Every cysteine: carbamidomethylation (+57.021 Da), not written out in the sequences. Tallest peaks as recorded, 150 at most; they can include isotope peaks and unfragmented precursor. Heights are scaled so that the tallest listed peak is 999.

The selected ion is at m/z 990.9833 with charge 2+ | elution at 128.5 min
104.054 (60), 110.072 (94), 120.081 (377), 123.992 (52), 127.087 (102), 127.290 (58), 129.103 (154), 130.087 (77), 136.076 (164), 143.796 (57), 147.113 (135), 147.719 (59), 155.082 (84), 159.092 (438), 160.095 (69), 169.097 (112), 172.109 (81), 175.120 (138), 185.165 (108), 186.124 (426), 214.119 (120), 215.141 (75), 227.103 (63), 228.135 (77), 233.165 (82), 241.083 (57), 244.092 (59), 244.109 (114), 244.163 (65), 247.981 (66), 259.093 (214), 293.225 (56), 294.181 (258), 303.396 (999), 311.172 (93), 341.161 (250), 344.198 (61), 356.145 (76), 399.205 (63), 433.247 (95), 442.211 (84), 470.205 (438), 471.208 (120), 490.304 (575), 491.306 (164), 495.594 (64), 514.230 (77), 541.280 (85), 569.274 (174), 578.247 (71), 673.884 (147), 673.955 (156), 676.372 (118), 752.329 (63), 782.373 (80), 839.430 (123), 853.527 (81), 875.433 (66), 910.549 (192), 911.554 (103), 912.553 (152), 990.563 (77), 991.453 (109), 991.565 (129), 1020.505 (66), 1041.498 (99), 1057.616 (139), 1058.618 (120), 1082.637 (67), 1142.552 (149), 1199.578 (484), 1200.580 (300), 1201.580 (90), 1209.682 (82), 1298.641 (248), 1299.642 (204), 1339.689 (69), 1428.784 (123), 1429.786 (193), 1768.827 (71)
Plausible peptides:
1. NVPGWEVGTW[+15.9949]YGEPVFK (90%)
PTMs: oxidation on W10; Bond coverage: 11 of 16; Taxon: Drosophila melanogaster; Observed mass: 1979.952 Da; Order taken from the database: N1-V2, G4-E6, G12-E13, P14-V15
Labelled peaks:
  147.113 y1
  294.181 y2
  490.304 y4
  676.372 y6
  839.430 y7
  1041.498 y8
  1142.552 y9
  1199.578 y10
  1298.641 y11
  214.119 b2
  311.172 b3
  129.103 y1-18
  130.087 y1-17
  186.124 a2
  341.161 int(PGW)
  344.198 int(PVF)
  470.205 int(PGWE)
  569.274 int(PGWEV)
  120.081 immonium F
  136.076 immonium Y
  159.092 immonium W
  160.095 immonium W isotope
  471.208 int(PGWE) isotope
  491.306 y4 isotope
  1200.580 y10 isotope
  1201.580 y10 2nd isotope
  1299.642 y11 isotope

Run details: The origin of the sample is Drosophila melanogaster. Digestion: trypsin. Fragmentation type: HCD.